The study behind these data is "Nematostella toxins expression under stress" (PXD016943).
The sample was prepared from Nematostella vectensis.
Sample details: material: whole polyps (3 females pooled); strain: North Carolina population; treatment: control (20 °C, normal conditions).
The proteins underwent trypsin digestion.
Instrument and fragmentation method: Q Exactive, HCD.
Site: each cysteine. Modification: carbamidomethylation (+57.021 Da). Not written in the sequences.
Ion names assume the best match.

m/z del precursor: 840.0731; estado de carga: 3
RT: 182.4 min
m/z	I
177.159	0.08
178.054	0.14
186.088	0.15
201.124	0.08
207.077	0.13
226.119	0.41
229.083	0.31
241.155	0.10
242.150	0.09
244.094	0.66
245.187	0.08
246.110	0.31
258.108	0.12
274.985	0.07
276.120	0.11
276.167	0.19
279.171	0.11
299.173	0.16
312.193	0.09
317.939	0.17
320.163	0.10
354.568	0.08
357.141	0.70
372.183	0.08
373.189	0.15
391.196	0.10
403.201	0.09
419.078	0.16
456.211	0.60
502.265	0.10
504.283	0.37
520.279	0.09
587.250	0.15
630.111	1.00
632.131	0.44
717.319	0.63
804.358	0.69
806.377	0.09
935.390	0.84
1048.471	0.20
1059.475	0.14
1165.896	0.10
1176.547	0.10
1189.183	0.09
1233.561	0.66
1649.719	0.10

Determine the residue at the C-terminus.
It is arginine (R).

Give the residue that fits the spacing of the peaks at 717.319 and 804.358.
The gap amounts to 87.039; the matching residue is serine (S) at residue mass 87.032.

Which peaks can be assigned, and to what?
ion	m/z
y2 +TR	276.167
y3 +D	391.196
y6 +PDN	717.319
y7 +S	804.358
y8 +M	935.390
y9 +L	1048.471
y10 +Q	1176.547
y11 +G	1233.561
b2 +[+42.0106]-AD	229.083
b3 +Q	357.141
b4 +V	456.211
b9	1059.475
y3-H2O	373.189
internal GQ	186.088
internal QL	242.150
internal DQ	244.094
internal IGQ	299.173

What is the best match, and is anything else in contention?
[+42.0106]-ADQVQQFEALIGQLMSPDNDTR
Confidence in the match: 0.99